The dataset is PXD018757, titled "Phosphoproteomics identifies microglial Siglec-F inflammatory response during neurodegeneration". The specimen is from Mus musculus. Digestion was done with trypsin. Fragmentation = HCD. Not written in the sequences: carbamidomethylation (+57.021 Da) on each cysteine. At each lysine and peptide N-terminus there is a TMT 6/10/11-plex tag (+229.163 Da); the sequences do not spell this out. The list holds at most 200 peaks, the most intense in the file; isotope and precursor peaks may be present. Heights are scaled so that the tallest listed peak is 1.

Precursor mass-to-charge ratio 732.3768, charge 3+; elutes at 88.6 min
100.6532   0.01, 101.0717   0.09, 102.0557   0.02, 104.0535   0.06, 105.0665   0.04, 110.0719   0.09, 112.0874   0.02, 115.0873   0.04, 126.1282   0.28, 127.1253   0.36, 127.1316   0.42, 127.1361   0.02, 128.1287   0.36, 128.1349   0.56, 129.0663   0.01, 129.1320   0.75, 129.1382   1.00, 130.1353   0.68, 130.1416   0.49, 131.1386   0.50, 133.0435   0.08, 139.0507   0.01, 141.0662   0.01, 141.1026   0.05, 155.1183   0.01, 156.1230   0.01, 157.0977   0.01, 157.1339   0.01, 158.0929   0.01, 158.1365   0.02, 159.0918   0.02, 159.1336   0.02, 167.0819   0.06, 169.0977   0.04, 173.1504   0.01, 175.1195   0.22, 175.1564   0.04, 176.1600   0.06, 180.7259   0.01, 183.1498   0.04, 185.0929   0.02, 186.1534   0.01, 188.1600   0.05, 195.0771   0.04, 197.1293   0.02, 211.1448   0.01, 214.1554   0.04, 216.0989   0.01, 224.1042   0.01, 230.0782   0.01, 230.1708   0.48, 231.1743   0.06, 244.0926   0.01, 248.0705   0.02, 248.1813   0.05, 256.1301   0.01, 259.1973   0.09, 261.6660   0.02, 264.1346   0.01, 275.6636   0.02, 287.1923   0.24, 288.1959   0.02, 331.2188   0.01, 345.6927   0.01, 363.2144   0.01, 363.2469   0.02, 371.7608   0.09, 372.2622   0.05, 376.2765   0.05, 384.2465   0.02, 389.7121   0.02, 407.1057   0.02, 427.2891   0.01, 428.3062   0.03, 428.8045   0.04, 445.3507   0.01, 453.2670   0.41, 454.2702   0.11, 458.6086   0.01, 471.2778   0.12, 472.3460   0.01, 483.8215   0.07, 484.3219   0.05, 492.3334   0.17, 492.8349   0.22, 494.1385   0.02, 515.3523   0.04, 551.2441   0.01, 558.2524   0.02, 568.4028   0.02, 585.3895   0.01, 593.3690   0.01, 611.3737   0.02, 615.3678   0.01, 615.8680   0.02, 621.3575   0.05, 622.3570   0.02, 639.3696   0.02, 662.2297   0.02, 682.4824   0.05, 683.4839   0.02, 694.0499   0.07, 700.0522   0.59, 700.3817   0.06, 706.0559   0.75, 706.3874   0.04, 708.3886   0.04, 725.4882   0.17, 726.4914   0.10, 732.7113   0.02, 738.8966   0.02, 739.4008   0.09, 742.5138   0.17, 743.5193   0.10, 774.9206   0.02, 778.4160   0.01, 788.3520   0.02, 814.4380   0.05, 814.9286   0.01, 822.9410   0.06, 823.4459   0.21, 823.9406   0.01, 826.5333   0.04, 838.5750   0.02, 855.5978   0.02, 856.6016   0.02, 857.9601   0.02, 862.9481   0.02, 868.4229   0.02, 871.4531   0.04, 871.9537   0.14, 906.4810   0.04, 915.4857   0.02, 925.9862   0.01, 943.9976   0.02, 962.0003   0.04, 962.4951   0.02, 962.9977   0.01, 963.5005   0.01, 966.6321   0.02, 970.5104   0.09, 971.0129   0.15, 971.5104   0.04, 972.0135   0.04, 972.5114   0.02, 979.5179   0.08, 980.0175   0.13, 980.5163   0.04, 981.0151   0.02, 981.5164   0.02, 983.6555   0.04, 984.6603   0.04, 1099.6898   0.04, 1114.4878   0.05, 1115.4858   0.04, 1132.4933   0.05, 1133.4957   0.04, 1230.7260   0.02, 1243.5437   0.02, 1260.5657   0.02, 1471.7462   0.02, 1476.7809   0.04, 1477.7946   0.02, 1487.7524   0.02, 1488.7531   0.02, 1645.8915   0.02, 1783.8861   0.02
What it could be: {"GPS[+79.9663]PASCMDQLPIKR": 0.99}
PTMs: phosphorylation on S3
Formula: C85[13C]8H158N23[15N]2O29PS2
Precursor error: +1.8 ppm
Matched intensity: 65%
Bonds covered: 9 of 14
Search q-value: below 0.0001
Protein match: Synaptotagmin-11 (Syt11, Q9R0N3)
Taxon: Mus musculus
Measured neutral mass: 2194.109 Da
Matched peaks:
129.1382 tag reporter
129.1320 tag reporter
130.1353 tag reporter
128.1349 tag reporter
131.1386 tag reporter
130.1416 tag reporter
230.1708 cleaved tag
127.1316 tag reporter
453.2670 b3-98
128.1287 tag reporter
127.1253 tag reporter
126.1282 tag reporter
287.1923 b1
175.1195 y1
492.3334 y6^2
725.4882 y4-17
742.5138 y4
454.2702 b3-98 M+1
726.4914 y4-17 M+1
743.5193 y4 M+1
371.7608 y4^2
101.0717 imm(Q)
259.1973 a1
133.0435 imm(C(cam))
483.8215 y6-17^2
104.0535 imm(M)
822.9410 y12^2
231.1743 cleaved tag M+1
484.3219 y6-17^2 M+1
1114.4878 b9-98
621.3575 b5-98
814.4380 y12-17^2
372.2622 y4^2 M+1
984.6603 y6 M+1
983.6555 y6
708.3886 b6-98
1115.4858 b9-98 M+1
1476.7809 y10
515.3523 y2-17
428.3062 y5^2
662.2297 internal-PASCMD
407.1057 internal-CMD
1477.7946 y10 M+1
363.2469 y4-17^2
788.3520 b6-18
112.0874 imm(R-17)
868.4229 b7-98
384.2465 b2
494.1385 internal-SCMD
288.1959 b1 M+1
966.6321 y6-17
568.4028 internal-PIK
615.8680 y8^2 M+1
838.5750 y5-17
855.5978 y5
622.3570 b5-98 M+1
127.1361 tag reporter
738.8966 y10^2
615.3678 y8^2
551.2441 b3
158.0929 y1-17
256.1301 internal-PAS